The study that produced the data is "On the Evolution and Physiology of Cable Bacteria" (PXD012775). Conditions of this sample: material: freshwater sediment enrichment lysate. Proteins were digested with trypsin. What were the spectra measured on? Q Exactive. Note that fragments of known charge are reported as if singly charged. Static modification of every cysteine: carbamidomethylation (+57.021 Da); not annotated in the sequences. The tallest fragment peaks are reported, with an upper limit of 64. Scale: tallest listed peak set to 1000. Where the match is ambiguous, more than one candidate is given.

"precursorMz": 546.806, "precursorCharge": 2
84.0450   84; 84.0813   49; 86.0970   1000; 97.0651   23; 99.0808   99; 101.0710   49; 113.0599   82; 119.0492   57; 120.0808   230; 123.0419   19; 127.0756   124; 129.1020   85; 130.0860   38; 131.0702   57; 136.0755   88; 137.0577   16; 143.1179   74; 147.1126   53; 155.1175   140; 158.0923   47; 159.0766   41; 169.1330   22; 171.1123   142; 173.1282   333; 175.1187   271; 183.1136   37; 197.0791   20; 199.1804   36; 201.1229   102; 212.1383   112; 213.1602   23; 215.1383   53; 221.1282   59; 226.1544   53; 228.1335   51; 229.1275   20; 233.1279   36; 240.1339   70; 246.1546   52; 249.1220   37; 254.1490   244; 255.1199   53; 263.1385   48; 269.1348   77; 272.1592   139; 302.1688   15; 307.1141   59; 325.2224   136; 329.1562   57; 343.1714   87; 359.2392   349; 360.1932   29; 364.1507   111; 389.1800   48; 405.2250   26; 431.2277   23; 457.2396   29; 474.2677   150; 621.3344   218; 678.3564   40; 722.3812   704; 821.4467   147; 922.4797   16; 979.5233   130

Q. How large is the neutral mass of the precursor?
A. In daltons, 1091.597, from (m/z − 1.00728) × 2.

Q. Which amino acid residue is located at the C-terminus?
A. Arginine [R].

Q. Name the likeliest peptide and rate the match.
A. LGTVTFDIAR
Match probability: 99%

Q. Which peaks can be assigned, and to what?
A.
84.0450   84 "unknown"; 84.0813   49 "unknown"; 86.0970   1000 "Imm-L/I"; 97.0651   23 "unknown"; 99.0808   99 "unknown"; 101.0710   49 "unknown"; 113.0599   82 "unknown"; 119.0492   57 "unknown"; 120.0808   230 "Imm-F"; 123.0419   19 "unknown"; 127.0756   124 "unknown"; 129.1020   85 "unknown"; 130.0860   38 "unknown"; 131.0702   57 "unknown"; 136.0755   88 "unknown"; 137.0577   16 "unknown"; 143.1179   74 "a2"; 147.1126   53 "unknown"; 155.1175   140 "unknown"; 158.0923   47 "y1-NH3"; 159.0766   41 "int. GT"; 169.1330   22 "unknown"; 171.1123   142 "b2"; 173.1282   333 "int. TV-CO"; 175.1187   271 "y1"; 183.1136   37 "int. TV-H2O"; 197.0791   20 "unknown"; 199.1804   36 "unknown"; 201.1229   102 "int. TV"; 212.1383   112 "unknown"; 213.1602   23 "unknown"; 215.1383   53 "unknown"; 221.1282   59 "int. TF-CO"; 226.1544   53 "unknown"; 228.1335   51 "unknown"; 229.1275   20 "y2-NH3"; 233.1279   36 "unknown"; 240.1339   70 "unknown"; 246.1546   52 "y2"; 249.1220   37 "int. TF"; 254.1490   244 "b3-H2O"; 255.1199   53 "unknown"; 263.1385   48 "unknown"; 269.1348   77 "unknown"; 272.1592   139 "b3"; 302.1688   15 "y5-H2O^2+"; 307.1141   59 "unknown"; 325.2224   136 "unknown"; 329.1562   57 "unknown"; 343.1714   87 "unknown"; 359.2392   349 "y3"; 360.1932   29 "unknown"; 364.1507   111 "int. TFD"; 389.1800   48 "unknown"; 405.2250   26 "unknown"; 431.2277   23 "unknown"; 457.2396   29 "y4-NH3"; 474.2677   150 "y4"; 621.3344   218 "y5"; 678.3564   40 "unknown"; 722.3812   704 "y6"; 821.4467   147 "y7"; 922.4797   16 "unknown"; 979.5233   130 "y9"

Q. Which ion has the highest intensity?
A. m/z 86.0970 = Imm-L/I; the immonium ion of leucine or isoleucine.

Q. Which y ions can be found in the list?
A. y1, y2, y3, y4, y5, y6, y7 and y9.

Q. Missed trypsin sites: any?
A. None.